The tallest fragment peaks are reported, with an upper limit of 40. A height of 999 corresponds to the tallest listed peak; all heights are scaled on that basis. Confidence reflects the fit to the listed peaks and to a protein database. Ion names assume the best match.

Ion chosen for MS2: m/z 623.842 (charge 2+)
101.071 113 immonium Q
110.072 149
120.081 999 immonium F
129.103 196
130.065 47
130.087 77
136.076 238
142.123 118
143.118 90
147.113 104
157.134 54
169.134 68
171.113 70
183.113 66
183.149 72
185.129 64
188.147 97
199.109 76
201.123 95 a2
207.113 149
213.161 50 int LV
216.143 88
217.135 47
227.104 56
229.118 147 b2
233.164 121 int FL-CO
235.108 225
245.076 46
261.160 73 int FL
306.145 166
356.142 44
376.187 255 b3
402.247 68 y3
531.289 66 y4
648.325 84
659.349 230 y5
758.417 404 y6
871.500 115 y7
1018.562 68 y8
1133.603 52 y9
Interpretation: LDFLVQELNR
Reliability: 99%
Alternatives: nothing close
PTMs: none
Formula: C56H91N15O17
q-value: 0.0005
Protein's organism: Bacillus subtilis
Order not shown by the fragments: L8-R10

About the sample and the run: Sample origin: Bacillus subtilis subsp. subtilis str. 168. Experimental condition: strain: 168. The peptides come from proteins digested with trypsin. Spectra from Q Exactive.